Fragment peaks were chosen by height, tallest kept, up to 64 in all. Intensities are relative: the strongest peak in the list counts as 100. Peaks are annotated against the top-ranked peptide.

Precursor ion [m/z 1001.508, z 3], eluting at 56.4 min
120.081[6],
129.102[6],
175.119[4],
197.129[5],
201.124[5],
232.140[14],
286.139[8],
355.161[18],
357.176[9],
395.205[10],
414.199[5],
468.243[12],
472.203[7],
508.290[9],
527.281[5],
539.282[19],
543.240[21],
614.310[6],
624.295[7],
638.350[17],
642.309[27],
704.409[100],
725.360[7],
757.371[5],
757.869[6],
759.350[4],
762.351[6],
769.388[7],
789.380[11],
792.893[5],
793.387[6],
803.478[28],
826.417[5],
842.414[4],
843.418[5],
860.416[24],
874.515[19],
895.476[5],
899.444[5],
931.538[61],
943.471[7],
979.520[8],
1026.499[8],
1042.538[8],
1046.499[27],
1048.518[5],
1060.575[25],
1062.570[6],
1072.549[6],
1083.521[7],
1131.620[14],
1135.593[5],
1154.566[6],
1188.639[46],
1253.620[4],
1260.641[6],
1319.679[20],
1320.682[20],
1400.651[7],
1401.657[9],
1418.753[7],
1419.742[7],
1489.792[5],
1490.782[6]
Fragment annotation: 120.081 imm F; 175.119 y1; 197.129 internal VP; 201.124 a2; 232.140 y2; 286.139 b3; 355.161 internal PGAE; 357.176 b4; 395.205 y3; 468.243 internal PGAEI; 472.203 b5; 508.290 y4; 539.282 internal PGAEIA; 543.240 b6; 624.295 b7-18; 642.309 b7; 704.409 y6; 789.380 b8; 803.478 y7; 842.414 b9-18; 860.416 b9; 874.515 y8; 931.538 y9; 1046.499 b10; 1060.575 y10; 1131.620 y11; 1188.639 y12; 1319.679 y13; 1320.682 y13 13C; 1400.651 b14; 1401.657 b14 13C; 1418.753 y14; 1489.792 y15; 1490.782 y15 13C
Rank 1: DLGADAVFAWPGAEIAVMGAEGAVPVLYGR
Assignment confidence: 99%
Next best: none
Formula: C137H208N34O40S
Calculated mass: 3001.5008 Da
Matched intensity: 77%
Cleavages seen: 23 of 29
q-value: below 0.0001
Species: Akkermansia muciniphila

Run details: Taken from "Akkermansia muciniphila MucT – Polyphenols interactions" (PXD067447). The origin of the sample is Akkermansia muciniphila ATCC BAA-835. Conditions of this sample: strain: MucT (ATCC BAA-835); material: cells; medium: basal medium; treatment: vehicle control; time: 12 h. Cleavage enzyme: trypsin. The spectra come from Orbitrap Exploris 480, and fragmentation was by HCD.